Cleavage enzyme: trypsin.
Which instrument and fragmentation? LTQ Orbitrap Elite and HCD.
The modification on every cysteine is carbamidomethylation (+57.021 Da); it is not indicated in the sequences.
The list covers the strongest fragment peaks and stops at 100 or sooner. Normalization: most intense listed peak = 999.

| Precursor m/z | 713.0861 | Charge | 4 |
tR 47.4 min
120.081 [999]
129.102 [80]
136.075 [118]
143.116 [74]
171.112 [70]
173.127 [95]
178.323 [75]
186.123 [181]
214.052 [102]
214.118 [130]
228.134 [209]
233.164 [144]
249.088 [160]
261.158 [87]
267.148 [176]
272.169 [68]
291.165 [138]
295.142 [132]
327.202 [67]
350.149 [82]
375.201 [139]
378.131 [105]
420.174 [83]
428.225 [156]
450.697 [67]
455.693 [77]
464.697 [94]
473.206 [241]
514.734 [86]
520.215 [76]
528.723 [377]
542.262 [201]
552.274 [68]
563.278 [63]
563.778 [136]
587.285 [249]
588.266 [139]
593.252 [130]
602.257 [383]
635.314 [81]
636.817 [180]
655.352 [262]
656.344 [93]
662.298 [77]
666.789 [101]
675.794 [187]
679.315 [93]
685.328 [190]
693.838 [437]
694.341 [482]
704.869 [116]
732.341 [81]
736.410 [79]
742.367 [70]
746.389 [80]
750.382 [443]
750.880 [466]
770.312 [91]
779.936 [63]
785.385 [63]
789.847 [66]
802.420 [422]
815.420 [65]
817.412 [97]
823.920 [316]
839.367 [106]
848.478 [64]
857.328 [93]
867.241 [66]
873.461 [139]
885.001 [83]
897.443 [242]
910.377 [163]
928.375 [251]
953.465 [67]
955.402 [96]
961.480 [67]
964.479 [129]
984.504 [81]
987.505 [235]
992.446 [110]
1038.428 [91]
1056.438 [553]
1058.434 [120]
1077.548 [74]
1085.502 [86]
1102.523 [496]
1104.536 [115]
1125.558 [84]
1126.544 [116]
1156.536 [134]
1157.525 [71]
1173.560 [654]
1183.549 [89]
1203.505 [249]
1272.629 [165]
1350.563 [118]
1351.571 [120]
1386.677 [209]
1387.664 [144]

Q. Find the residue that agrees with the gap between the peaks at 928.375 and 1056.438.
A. The observed gap, 128.063, agrees with the residue mass of glutamine (Q), 128.059.

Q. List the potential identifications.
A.
* TM[+15.9949]EPHSASAQFFINVADNAFLNHSGK, 99%

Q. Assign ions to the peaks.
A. {"F immonium": 120.081, "y1-H2O": 129.102, "VA-CO internal": 143.116, "VA internal": 171.112, "y2-H2O": 186.123, "NV internal": 214.118, "IN internal": 228.134, "FI-CO internal": 233.164, "b2": 249.088, "FI internal": 261.158, "FF-CO internal": 267.148, "y3": 291.165, "FF internal": 295.142, "INV internal": 327.202, "FIN internal": 375.201, "b3": 378.131, "b8-H2O(2+)": 420.174, "y4": 428.225, "b9-H2O(2+)": 455.693, "b9(2+)": 464.697, "b10-NH3(2+)": 520.215, "b10(2+)": 528.723, "y5": 542.262, "y11(2+)": 587.285, "b11-H2O(2+)": 593.252, "b11(2+)": 602.257, "y12(2+)": 636.817, "y6": 655.352, "b12-H2O(2+)": 666.789, "b12(2+)": 675.794, "y13-NH3(2+)": 685.328, "y13(2+)": 693.838, "y13(2+)+i": 694.341, "b13(2+)": 732.341, "y14(2+)": 750.382, "y14(2+)+i": 750.880, "b7": 770.312, "y7-NH3": 785.385, "y7": 802.420, "y15(2+)": 823.920, "y8": 873.461, "y16(2+)": 897.443, "b9-H2O": 910.377, "b9": 928.375, "y17(2+)": 961.480, "y9": 987.505, "b10-CH4SO": 992.446, "b10-H2O": 1038.428, "b10": 1056.438, "y10-NH3": 1085.502, "y10": 1102.523, "y11-NH3": 1156.536, "y11": 1173.560, "b11": 1203.505, "y12": 1272.629, "b12": 1350.563, "b12+i": 1351.571, "y13": 1386.677}

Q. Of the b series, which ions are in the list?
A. b2, b3, b7, b9, b10, b11, b12 and b13.